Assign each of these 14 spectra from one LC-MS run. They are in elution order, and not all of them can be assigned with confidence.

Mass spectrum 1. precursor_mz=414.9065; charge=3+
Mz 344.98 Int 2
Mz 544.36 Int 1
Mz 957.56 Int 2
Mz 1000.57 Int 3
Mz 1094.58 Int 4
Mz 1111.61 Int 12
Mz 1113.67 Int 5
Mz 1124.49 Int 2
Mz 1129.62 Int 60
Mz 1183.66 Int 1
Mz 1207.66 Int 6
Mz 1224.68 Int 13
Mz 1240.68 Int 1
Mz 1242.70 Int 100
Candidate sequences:
* ERQERKQRL 90%
Modified residues: none
Precursor error: +1.9 ppm
Share of listed intensity explained: 58%
Organism: Homo sapiens
Order taken from the database: Q3-R5, K6-R8
Peaks accounted for: 544.36 [y4], 957.56 [y7], 1094.58 [b8-NH3], 1111.61 [b8], 1113.67 [y8], 1242.70 [precursor]

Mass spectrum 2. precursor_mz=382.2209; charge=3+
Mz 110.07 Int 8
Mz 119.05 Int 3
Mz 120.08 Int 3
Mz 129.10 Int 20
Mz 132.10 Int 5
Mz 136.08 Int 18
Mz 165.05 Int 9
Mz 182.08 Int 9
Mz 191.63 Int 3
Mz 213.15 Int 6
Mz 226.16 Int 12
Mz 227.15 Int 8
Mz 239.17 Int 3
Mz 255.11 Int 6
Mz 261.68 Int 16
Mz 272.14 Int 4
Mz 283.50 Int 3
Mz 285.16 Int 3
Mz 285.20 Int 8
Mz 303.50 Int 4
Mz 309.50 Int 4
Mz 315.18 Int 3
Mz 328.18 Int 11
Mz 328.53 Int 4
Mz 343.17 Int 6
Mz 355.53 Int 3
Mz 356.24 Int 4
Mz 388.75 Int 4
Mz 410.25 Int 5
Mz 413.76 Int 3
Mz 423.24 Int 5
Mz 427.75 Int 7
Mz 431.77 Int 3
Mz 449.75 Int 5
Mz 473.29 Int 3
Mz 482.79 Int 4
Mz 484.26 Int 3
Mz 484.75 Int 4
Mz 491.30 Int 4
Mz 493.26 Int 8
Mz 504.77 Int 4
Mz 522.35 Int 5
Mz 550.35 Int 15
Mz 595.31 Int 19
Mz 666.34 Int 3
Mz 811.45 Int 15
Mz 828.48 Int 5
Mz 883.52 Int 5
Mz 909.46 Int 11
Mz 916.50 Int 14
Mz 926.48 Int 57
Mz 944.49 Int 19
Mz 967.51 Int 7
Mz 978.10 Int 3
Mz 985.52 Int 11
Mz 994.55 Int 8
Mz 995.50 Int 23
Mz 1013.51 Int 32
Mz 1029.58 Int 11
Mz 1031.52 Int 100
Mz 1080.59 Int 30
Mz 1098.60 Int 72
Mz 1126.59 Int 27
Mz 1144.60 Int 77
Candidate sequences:
* RKPPAPKSTY 90%
Modified residues: none
Precursor error: +0.7 ppm
Share of listed intensity explained: 11%
Organism: Homo sapiens
Order taken from the database: R1-K2, P6-S8
Peaks accounted for: 136.08 [Y immonium], 182.08 [y1], 191.63 [b3^2], 285.20 [b2], 431.77 [b8^2], 473.29 [b9-H2O^2], 522.35 [a5], 550.35 [b5], 595.31 [y5], 666.34 [y6]
Probably co-isolated: DRAPSRKDSL (3+), giving 132.10 [y1], 272.14 [b2], 343.17 [b3], 811.45 [b7], 926.48 [b8], 1013.51 [b9], 1029.58 [y9]

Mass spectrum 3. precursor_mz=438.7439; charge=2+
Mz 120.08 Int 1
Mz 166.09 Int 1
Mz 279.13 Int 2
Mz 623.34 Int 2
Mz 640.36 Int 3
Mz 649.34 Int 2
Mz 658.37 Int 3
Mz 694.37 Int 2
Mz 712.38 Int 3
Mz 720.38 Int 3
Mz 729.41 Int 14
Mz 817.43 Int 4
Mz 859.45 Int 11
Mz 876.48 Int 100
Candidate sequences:
* RAQRQAF 75%
* RAAQGRAF 15%
More than one peptide fits the precursor and some of the fragments.
Peaks accounted for, taking the likeliest candidate: 120.08 [F immonium], 166.09 [y1], 623.34 [b5-NH3], 640.36 [b5], 649.34 [y5], 694.37 [b6-NH3], 720.38 [y6], 876.48 [precursor]

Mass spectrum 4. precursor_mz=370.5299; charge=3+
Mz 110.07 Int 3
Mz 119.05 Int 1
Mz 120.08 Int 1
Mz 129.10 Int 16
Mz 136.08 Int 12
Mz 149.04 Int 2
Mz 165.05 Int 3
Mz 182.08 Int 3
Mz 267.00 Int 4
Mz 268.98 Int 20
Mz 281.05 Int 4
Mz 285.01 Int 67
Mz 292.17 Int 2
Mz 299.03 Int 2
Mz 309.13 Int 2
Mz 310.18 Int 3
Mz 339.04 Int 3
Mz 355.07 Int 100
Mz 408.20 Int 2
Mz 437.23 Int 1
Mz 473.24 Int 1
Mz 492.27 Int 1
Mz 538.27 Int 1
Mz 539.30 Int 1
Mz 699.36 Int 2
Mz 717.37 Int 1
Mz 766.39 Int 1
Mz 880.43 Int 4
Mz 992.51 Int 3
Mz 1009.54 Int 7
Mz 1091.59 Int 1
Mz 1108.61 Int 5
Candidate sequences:
* TKNGHVYKY 90%
Modified residues: none
Precursor error: +1.2 ppm
Share of listed intensity explained: 11%
Organism: Homo sapiens
Order taken from the database: T1-K2, G4-H5
Peaks accounted for: 110.07 [H immonium], 136.08 [Y immonium], 182.08 [y1], 292.17 [y2-H2O], 310.18 [y2], 473.24 [y3], 538.27 [b5], 766.39 [y6], 880.43 [y7]

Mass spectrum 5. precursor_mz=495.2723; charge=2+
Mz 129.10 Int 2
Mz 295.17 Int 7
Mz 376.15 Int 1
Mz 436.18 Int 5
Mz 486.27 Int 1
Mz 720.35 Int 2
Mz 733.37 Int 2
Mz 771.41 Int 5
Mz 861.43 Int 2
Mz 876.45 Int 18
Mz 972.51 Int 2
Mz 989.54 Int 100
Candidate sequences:
* LRTERDSL 90%
Modified residues: none
Precursor error: -0.1 ppm
Share of listed intensity explained: 85%
Organism: Homo sapiens
Order taken from the database: T3-D6, S7-L8
Peaks accounted for: 486.27 [precursor-H2O^2], 720.35 [y6], 771.41 [b6], 876.45 [y7], 989.54 [precursor]

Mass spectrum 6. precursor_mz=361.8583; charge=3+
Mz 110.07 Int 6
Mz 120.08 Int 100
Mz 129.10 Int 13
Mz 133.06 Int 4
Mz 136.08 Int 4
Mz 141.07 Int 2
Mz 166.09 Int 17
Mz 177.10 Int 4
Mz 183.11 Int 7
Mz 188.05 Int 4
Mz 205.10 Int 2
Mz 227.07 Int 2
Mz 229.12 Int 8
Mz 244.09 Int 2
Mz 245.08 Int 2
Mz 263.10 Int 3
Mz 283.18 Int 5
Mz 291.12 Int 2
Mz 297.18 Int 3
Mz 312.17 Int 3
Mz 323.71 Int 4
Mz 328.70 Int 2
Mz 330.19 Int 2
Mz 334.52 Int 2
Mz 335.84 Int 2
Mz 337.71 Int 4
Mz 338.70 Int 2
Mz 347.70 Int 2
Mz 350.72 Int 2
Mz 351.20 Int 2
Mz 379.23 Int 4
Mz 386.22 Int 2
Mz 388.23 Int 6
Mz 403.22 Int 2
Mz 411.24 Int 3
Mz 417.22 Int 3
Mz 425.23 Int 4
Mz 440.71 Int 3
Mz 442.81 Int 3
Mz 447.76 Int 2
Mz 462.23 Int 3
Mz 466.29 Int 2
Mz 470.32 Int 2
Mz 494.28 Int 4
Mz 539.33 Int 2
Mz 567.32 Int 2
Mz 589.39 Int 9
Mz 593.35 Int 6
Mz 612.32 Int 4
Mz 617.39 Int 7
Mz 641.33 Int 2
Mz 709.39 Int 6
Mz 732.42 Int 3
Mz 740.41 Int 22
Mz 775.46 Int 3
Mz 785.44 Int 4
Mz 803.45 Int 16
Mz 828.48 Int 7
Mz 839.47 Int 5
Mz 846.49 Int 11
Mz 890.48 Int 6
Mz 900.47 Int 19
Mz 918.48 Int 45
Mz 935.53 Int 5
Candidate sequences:
* RKKGFGEDF 99%
Modified residues: none
Precursor error: +2.0 ppm
Share of listed intensity explained: 56%
Organism: Homo sapiens
Order taken from the database: R1-G4
Peaks accounted for: 120.08 [F immonium], 166.09 [y1], 177.10 [internal GF-CO], 205.10 [internal GF], 227.07 [internal ED-H2O], 245.08 [internal ED], 263.10 [y2-H2O], 328.70 [b6-H2O^2], 337.71 [b6^2], 470.32 [b4], 589.39 [a5], 617.39 [b5], 775.46 [a7], 785.44 [b7-H2O], 803.45 [b7], 890.48 [a8], 900.47 [b8-H2O], 918.48 [b8]

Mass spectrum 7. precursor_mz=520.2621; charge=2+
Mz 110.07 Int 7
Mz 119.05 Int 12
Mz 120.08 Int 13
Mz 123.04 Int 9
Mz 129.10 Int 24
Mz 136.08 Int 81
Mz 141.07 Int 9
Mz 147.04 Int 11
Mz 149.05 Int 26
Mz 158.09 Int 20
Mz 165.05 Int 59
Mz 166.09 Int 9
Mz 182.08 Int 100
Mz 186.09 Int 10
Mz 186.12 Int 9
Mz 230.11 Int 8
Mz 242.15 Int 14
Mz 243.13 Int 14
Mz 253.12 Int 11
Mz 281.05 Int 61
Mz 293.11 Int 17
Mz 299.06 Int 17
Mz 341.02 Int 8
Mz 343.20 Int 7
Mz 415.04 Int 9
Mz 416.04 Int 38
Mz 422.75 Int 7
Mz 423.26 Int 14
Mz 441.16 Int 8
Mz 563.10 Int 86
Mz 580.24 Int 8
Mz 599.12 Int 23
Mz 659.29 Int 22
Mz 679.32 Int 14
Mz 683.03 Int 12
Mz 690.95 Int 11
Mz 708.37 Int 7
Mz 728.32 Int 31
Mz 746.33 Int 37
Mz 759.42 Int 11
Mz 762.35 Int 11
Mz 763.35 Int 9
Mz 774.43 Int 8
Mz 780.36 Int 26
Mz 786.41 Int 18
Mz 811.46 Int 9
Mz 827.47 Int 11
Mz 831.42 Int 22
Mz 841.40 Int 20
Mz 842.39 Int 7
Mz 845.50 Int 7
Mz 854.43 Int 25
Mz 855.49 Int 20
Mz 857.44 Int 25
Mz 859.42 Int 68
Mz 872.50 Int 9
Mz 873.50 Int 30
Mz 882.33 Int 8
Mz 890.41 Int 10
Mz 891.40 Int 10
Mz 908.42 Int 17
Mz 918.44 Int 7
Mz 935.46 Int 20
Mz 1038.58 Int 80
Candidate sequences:
* NAEQHVTQL 90%
Modified residues: none
Precursor error: +0.2 ppm
Share of listed intensity explained: 15%
Organism: Homo sapiens
Order taken from the database: N1-A2, E3-H5
Peaks accounted for: 110.07 [H immonium], 158.09 [a2], 186.09 [b2], 242.15 [y2-H2O], 243.13 [y2-NH3], 343.20 [y3-H2O], 580.24 [b5], 679.32 [b6], 708.37 [y6-NH3], 762.35 [b7-H2O], 780.36 [b7], 854.43 [y7], 890.41 [b8-H2O], 891.40 [b8-NH3], 908.42 [b8]

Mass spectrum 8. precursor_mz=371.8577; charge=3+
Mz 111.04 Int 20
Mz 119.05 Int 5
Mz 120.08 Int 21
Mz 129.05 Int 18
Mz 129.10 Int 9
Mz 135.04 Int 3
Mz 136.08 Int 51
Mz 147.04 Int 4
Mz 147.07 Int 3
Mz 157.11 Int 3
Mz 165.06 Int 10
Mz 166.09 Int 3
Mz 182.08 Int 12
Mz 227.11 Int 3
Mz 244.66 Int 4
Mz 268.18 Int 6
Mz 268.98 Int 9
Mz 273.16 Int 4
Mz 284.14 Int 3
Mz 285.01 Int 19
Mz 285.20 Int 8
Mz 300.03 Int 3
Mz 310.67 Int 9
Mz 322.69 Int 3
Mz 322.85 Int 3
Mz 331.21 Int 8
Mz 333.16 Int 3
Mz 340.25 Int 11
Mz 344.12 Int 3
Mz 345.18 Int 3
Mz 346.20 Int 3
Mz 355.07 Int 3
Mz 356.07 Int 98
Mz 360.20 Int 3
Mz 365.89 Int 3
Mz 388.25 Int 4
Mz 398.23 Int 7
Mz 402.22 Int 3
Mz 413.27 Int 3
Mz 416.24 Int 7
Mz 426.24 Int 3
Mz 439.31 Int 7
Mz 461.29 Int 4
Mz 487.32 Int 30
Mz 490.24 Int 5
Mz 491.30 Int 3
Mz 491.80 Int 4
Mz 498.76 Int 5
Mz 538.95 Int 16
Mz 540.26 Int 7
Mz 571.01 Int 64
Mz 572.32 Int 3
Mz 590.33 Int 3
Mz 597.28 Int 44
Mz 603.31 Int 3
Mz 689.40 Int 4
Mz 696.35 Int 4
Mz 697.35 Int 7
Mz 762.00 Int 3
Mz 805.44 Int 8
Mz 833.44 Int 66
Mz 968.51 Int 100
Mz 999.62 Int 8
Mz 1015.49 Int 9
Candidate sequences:
* KKGEFVNEY 90%
Modified residues: none
Precursor error: +0.9 ppm
Share of listed intensity explained: 13%
Order taken from the database: G3-F5
Peaks accounted for: 120.08 [F immonium], 129.10 [b2^2], 136.08 [Y immonium], 182.08 [y1], 402.22 [b7^2], 572.32 [b5-H2O], 590.33 [b5], 689.40 [b6]
Probably co-isolated: RKMVGSRMF (3+), giving 166.09 [y1], 285.20 [b2], 416.24 [b3], 540.26 [y4], 597.28 [y5], 696.35 [y6]

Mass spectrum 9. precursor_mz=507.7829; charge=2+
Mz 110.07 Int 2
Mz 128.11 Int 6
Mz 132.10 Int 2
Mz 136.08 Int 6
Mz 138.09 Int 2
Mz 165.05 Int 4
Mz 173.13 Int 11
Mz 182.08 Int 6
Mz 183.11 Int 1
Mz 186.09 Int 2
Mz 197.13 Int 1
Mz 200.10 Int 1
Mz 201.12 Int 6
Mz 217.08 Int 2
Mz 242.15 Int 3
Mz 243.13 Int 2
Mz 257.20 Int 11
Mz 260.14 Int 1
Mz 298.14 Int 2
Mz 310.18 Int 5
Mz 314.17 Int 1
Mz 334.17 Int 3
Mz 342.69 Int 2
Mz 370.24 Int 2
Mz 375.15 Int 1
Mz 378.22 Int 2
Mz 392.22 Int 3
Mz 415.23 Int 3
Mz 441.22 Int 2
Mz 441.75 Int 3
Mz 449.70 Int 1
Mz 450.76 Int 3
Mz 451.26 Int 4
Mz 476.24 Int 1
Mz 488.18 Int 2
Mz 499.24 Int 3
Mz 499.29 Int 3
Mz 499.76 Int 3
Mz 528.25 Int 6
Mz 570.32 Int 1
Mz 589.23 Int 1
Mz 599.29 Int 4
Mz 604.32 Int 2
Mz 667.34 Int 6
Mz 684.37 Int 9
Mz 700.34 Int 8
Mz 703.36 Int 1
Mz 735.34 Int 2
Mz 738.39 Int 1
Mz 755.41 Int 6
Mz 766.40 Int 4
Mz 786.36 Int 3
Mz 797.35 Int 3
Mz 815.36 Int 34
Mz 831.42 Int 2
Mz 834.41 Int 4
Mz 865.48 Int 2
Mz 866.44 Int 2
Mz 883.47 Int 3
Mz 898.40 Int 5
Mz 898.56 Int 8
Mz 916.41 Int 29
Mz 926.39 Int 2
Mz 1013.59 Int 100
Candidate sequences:
* KLQEANAQL 90%
Modified residues: none
Precursor error: +0.7 ppm
Share of listed intensity explained: 12%
Organism: Homo sapiens
Order taken from the database: K1-Q3
Peaks accounted for: 132.10 [y1], 242.15 [y2-H2O], 243.13 [y2-NH3], 314.17 [y3-NH3], 334.17 [b6-NH3^2], 342.69 [b6^2], 370.24 [b3], 499.29 [b4], 570.32 [b5], 667.34 [b6-NH3], 684.37 [b6], 738.39 [b7-NH3], 755.41 [b7], 866.44 [b8-NH3], 883.47 [b8]
Probably co-isolated: VTDTASMKY (2+), giving 182.08 [y1], 201.12 [b2], 310.18 [y2], 441.22 [y3], 528.25 [y4], 599.29 [y5], 700.34 [y6], 815.36 [y7], 916.41 [y8]

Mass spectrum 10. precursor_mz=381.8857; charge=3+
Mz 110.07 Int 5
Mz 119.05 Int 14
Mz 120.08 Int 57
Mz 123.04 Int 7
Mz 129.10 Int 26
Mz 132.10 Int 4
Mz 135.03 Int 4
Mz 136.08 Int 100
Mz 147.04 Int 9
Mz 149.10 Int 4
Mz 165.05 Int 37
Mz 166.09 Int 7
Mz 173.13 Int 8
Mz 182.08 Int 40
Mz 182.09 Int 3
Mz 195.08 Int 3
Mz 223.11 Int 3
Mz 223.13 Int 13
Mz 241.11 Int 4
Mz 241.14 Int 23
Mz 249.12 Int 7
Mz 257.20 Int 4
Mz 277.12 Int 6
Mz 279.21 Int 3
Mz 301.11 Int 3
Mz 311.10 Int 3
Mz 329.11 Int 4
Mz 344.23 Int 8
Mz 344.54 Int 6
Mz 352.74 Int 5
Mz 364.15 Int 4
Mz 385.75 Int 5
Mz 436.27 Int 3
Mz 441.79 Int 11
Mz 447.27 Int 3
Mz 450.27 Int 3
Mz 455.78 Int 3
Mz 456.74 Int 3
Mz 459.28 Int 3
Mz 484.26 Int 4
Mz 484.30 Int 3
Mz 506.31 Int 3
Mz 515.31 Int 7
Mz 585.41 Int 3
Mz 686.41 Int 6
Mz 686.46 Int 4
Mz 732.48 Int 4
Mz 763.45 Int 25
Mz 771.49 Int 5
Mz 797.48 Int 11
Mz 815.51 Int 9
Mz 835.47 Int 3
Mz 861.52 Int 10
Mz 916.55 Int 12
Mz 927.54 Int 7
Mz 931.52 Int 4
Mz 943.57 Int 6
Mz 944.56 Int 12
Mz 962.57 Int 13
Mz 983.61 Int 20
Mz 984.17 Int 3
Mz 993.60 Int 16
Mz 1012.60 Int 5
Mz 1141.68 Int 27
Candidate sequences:
* KKKSIFETY 99%
Modified residues: none
Precursor error: +1.5 ppm
Share of listed intensity explained: 40%
Organism: Homo sapiens
Order taken from the database: K3-I5
Peaks accounted for: 120.08 [F immonium], 129.10 [b2^2], 136.08 [Y immonium], 182.08 [y1], 257.20 [b2], 585.41 [b5], 732.48 [b6], 861.52 [b7], 944.56 [b8-H2O], 962.57 [b8]

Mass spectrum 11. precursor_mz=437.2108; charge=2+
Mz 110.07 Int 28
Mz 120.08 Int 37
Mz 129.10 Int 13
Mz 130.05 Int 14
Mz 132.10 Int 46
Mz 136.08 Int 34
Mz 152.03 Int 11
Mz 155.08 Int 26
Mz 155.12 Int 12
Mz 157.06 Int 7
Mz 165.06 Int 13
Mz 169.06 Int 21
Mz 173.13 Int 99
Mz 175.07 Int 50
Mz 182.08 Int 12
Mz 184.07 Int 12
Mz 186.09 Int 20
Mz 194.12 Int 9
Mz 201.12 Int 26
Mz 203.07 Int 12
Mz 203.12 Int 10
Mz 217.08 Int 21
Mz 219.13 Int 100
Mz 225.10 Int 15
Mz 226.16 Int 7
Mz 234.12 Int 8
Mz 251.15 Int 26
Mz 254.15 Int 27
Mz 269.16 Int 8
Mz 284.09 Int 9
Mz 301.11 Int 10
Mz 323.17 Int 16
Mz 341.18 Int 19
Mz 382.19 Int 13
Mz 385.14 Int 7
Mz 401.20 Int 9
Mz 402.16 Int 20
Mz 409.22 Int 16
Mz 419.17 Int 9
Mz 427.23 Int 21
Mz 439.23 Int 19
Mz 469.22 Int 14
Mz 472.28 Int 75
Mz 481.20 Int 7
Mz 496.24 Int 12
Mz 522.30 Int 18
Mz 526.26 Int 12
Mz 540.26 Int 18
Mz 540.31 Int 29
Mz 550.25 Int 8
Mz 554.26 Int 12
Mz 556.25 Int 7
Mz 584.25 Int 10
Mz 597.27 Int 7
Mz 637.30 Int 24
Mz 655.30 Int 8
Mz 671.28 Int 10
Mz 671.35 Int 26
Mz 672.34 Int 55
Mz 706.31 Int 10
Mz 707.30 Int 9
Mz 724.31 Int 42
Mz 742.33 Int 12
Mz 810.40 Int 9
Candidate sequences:
* DSMLHSAI 99%
Modified residues: none
Precursor error: +1.0 ppm
Share of listed intensity explained: 26%
Organism: Homo sapiens
Order taken from the database: D1-S2
Peaks accounted for: 110.07 [H immonium], 132.10 [y1], 175.07 [a2], 203.07 [b2], 382.19 [internal MLH], 409.22 [y4-H2O], 427.23 [y4], 469.22 [internal SMLH], 522.30 [y5-H2O], 540.31 [y5], 584.25 [b5], 671.28 [b6], 671.35 [y6], 724.31 [b7-H2O], 742.33 [b7]

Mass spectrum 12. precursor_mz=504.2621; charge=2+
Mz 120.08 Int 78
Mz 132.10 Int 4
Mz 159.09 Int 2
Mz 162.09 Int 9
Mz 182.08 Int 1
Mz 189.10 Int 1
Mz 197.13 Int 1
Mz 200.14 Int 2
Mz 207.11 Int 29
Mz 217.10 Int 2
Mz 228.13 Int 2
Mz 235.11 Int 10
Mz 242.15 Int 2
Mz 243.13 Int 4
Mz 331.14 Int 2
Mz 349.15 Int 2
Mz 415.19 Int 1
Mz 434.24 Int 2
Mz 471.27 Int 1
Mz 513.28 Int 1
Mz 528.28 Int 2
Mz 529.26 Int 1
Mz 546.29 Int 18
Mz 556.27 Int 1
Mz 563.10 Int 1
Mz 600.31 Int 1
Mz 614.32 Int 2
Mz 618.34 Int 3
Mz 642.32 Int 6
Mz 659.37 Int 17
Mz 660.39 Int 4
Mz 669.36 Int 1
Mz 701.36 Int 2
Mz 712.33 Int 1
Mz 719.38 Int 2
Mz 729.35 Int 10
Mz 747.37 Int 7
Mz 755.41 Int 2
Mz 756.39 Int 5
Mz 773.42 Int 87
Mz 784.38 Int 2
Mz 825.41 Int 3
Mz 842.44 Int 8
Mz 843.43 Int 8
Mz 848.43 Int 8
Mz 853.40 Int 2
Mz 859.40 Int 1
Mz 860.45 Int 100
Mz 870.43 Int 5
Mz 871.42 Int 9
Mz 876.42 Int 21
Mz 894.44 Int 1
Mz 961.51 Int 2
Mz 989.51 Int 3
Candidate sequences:
* FSNIREEL 99%
Modified residues: none
Precursor error: +1.3 ppm
Share of listed intensity explained: 85%
Organism: Homo sapiens
Order taken from the database: none
Peaks accounted for: 120.08 [F immonium], 132.10 [y1], 200.14 [internal NI-CO], 207.11 [a2], 217.10 [b2-H2O], 228.13 [internal NI], 235.11 [b2], 243.13 [y2-H2O], 331.14 [b3-H2O], 349.15 [b3], 415.19 [internal REE], 471.27 [internal SNIR], 513.28 [internal NIRE], 528.28 [y4-H2O], 529.26 [y4-NH3], 546.29 [y4], 618.34 [b5], 659.37 [y5], 719.38 [a6], 747.37 [b6], 755.41 [y6-H2O], 756.39 [y6-NH3], 773.42 [y6], 842.44 [y7-H2O], 843.43 [y7-NH3], 848.43 [a7], 859.40 [b7-NH3], 860.45 [y7], 876.42 [b7]

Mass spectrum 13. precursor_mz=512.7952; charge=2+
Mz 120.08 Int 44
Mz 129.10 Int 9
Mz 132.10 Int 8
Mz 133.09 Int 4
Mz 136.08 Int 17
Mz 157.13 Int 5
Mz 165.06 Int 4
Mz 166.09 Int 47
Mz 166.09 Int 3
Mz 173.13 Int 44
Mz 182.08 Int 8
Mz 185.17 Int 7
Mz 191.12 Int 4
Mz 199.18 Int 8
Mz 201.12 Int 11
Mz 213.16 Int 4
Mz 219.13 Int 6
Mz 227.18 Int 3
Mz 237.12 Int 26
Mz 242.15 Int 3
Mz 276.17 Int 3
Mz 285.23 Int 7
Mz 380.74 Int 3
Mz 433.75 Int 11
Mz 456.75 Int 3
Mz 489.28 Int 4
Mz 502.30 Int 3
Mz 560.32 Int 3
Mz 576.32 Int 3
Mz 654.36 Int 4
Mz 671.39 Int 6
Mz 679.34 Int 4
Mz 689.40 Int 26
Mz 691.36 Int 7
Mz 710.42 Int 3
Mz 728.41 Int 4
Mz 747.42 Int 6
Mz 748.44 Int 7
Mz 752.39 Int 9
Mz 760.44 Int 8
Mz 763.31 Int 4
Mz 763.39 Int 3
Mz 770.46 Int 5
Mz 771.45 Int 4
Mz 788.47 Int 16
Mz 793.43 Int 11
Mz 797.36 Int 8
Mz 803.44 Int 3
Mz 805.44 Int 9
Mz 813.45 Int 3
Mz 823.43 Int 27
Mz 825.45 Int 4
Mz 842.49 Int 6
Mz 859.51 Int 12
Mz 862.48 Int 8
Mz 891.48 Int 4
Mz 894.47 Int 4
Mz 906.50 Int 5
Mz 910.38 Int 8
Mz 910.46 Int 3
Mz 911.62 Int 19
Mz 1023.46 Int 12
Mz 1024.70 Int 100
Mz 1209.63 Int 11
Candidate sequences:
* FKNVSIVAF 99%
Modified residues: none
Precursor error: +0.5 ppm
Share of listed intensity explained: 29%
Organism: Homo sapiens
Order taken from the database: F1-K2, N3-V4
Peaks accounted for: 120.08 [F immonium], 166.09 [y1], 237.12 [y2], 276.17 [b2], 489.28 [b4], 576.32 [b5], 671.39 [b6-H2O], 689.40 [b6], 770.46 [b7-H2O], 788.47 [b7], 842.49 [b8-NH3], 859.51 [b8]

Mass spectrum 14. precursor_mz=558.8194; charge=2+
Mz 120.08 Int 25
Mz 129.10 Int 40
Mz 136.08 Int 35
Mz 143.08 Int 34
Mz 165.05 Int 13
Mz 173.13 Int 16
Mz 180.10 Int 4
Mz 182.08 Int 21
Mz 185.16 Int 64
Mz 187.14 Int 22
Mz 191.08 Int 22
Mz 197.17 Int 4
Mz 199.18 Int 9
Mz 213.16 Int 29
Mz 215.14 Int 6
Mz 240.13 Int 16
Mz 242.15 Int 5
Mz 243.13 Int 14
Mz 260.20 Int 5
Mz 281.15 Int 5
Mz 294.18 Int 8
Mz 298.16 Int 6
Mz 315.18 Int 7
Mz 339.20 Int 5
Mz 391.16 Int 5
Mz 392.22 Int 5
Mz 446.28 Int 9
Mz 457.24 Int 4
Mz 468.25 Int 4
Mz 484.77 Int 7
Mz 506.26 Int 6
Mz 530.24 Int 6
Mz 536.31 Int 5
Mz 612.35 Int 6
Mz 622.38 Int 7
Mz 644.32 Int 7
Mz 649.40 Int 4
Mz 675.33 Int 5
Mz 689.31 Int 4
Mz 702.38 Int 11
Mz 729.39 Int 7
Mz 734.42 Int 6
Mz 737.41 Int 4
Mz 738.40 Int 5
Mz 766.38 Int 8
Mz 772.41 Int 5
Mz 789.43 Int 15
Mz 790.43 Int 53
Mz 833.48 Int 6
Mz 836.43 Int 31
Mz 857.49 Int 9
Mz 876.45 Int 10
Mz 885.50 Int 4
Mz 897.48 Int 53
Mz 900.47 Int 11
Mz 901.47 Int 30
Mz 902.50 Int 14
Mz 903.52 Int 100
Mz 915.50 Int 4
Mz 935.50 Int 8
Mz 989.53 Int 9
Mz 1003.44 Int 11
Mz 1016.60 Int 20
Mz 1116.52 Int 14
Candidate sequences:
* (pyro)-QKVELLEKF 90%
Modified residues: cyclisation to pyroglutamate on the N-terminus
Precursor error: +1.4 ppm
Share of listed intensity explained: 7%
Organism: Homo sapiens
Order taken from the database: Q1-K2, L6-E7, K8-F9
Peaks accounted for: 120.08 [F immonium], 240.13 [b2], 294.18 [y2], 339.20 [b3], 468.25 [b4], 536.31 [y4], 649.40 [y5]

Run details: The sample was obtained from Homo sapiens. HLA class I immunopeptidomics of primary colorectal tumours was combined with matched RNA-seq. The aim was to find tumour-associated and aberrantly expressed tumour-specific antigens, and to test whether microsatellite-stable tumours are antigen poor compared with microsatellite-unstable ones. Each tumour gave one immunoprecipitation, injected twice. Experimental condition: material: primary tumor tissue (colon); clinical group: colorectal adenocarcinoma; extract: HLA class I peptides (W6/32 immunoprecipitation). The workflow contained no protease digestion step. MS used: Orbitrap Ascend.